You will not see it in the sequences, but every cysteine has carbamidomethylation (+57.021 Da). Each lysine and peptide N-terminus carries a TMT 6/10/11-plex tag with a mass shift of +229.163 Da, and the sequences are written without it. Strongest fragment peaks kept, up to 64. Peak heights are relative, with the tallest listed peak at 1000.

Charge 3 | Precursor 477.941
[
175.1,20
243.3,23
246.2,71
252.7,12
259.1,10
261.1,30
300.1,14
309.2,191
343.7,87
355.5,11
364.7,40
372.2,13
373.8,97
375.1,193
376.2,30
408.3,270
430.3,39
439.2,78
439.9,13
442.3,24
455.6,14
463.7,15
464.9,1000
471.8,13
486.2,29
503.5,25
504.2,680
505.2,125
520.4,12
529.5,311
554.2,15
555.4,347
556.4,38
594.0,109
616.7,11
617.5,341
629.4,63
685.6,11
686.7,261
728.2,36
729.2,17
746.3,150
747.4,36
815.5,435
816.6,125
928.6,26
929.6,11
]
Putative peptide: VLLMELEEAR (confidence 0.99)
Mods: only the fixed ones
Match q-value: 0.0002
Taxon: Homo sapiens
Residues the ladder does not order: V1-L2
Fragment assignments:
  246.2 y2
  309.2 y5^2+
  343.7 b4^2+
  364.7 y6-H2O^2+
  373.8 y6^2+
  375.1 y3
  376.2 y3 isotope
  408.3 b5^2+
  430.3 y7-H2O^2+
  439.2 y7^2+
  442.3 b2
  464.9 b6^2+
  486.2 y4-H2O
  504.2 y4
  505.2 y4 isotope
  529.5 b7^2+
  555.4 b3
  556.4 b3 isotope
  594.0 b8^2+
  617.5 y5
  629.4 b9^2+
  746.3 y6
  747.4 y6 isotope
  815.5 b5
  816.6 b5 isotope
  928.6 b6
  929.6 b6 isotope

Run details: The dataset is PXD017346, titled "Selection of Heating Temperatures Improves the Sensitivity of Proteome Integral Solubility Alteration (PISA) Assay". The sample comes from Homo sapiens. Recorded for this sample: material: cell line lysate. Proteins were digested with trypsin. Acquisition: CID on Orbitrap Fusion. Fragment tolerance: 0.5 m/z.